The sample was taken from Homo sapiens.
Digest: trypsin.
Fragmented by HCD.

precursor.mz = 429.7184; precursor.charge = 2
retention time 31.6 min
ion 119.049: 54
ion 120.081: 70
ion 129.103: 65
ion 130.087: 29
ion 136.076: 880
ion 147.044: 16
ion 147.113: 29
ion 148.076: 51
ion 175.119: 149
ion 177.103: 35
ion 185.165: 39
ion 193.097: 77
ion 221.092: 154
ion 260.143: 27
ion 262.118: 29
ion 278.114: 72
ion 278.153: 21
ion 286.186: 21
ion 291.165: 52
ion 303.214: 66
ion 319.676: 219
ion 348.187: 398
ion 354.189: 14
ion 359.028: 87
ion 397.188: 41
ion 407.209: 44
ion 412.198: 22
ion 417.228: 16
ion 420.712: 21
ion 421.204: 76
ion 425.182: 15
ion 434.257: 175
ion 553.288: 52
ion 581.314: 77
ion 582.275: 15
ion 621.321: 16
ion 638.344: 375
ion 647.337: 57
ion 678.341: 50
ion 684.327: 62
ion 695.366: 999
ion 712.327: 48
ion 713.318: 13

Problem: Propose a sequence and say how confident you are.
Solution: YGGFMKR
Posterior probability: 0.99
Also possible: none

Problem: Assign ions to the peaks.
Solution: {"imm. F": 120.08, "imm. Y": 136.08, "y1": 175.12, "a2": 193.10, "b2": 221.09, "int. MK": 260.14, "int. GGF": 262.12, "b3": 278.11, "y2-17": 286.19, "y4^2": 291.17, "y2": 303.21, "y5^2": 319.68, "y6^2": 348.19, "a4": 397.19, "int. FMK": 407.21, "y3-17": 417.23, "precursor-18^2": 420.71, "precursor-17^2": 421.20, "b4": 425.18, "y3": 434.26, "y5-17": 621.32, "y5": 638.34, "y6-17": 678.34, "y6": 695.37}

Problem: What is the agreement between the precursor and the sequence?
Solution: Expected m/z 429.7182; deviation +0.5 ppm.

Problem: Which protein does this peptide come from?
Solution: Proenkephalin-A (PENK, P01210), residues 100 to 106.

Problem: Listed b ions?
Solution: b2, b3 and b4.